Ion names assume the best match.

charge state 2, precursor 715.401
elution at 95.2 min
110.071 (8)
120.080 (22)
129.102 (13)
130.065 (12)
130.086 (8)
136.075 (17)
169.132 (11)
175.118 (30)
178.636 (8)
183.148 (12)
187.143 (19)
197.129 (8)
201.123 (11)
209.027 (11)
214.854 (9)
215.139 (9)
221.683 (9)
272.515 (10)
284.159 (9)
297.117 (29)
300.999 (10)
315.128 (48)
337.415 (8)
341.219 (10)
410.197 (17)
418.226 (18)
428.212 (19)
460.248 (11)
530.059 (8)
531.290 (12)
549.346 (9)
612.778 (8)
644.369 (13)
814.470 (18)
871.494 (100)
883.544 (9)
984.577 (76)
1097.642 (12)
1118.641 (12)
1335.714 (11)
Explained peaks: {"y1+": 175.118, "y4+": 460.248, "y5+": 531.290, "y6+": 644.369, "y8+": 814.470, "y9+": 871.494, "y10+": 984.577, "b4-H2O+": 315.128, "b5-H2O+": 428.212, "TI-CO internal": 187.143, "TI-H2O internal": 197.129, "TI internal": 215.139, "IIGG internal": 341.219}
ID: SGSTIIGGLLAGLDR
Chance of being right: 0.99
Modified residues: none
Chemical formula: C61H108N18O21
Backbone bonds with an ion: 7 of 14
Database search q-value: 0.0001
Protein: Undecaprenyl-diphosphatase (uppP, A0A0K2G9W9)
Taxon: Nitrospira moscoviensis
Measured neutral mass: 1428.787 Da
Stretches of unproven order: S1-I5, G8-L9, G12-D14

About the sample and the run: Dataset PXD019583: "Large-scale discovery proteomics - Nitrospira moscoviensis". Organism(s): Nitrospira moscoviensis. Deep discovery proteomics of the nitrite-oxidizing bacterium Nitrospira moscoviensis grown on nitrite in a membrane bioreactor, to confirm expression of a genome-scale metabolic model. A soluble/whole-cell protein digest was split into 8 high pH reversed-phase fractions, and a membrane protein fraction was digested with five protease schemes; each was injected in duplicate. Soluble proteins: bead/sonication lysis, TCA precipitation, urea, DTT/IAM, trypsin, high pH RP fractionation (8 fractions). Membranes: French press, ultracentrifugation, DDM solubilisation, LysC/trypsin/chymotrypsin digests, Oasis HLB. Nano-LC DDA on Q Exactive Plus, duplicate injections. Sample details: run type: fraction series; strain: M-1; genome: NZ_CP011801.1; material: cells; medium: NOB mineral salts medium with nitrite; setting: membrane bioreactor, steady state; extract: soluble protein fraction, high pH reversed-phase fractionated; fraction: high pH fraction 7. The protease used was trypsin.